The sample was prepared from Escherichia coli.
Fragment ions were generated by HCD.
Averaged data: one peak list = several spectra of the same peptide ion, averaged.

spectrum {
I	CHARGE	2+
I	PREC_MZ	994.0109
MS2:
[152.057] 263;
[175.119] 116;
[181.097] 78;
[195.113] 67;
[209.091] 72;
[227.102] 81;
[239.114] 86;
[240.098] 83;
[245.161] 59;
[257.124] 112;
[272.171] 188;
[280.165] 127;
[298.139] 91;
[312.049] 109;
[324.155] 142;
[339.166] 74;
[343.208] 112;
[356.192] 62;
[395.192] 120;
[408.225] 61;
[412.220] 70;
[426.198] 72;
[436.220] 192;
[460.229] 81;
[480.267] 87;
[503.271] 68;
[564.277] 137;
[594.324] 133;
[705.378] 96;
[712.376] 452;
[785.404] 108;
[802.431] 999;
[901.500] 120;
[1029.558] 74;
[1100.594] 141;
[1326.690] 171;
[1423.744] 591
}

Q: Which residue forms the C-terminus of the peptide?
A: Arginine, R.

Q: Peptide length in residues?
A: Peptide length = 18 residues.

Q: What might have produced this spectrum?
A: {"Q(-17.03)PVQQPPEAQVPPQHAPR": "99%"}

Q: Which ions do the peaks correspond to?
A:
y(1): 175.119
a(2): 181.097
internal PP: 195.113
b(2): 209.091
internal PE: 227.102
internal QQ: 257.124
y(2): 272.171
a(3): 280.165
internal PEA: 298.139
internal PPE: 324.155
y(3): 343.208
internal VQQ: 356.192
internal PPEA: 395.192
a(4): 408.225
internal PEAQ: 426.198
b(4): 436.220
internal PPQH: 460.229
y(4): 480.267
b(5): 564.277
y(6): 705.378
y(13)²⁺: 712.376
y(7)-NH3: 785.404
y(7): 802.431
y(8): 901.500
y(9): 1029.558
y(10): 1100.594
y(12): 1326.690
y(13): 1423.744

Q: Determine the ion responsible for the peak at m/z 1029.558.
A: The peak at m/z 1029.558 is y(9): the last 9 residues (QVPPQHAPR), charge 1+.

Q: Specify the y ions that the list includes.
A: y1, y2, y3, y4, y6, y7, y8, y9, y10, y12 and y13.

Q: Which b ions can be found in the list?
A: b2, b4 and b5.

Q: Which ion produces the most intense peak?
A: m/z 802.431 = y(7); the last 7 residues (PPQHAPR), charge 1+.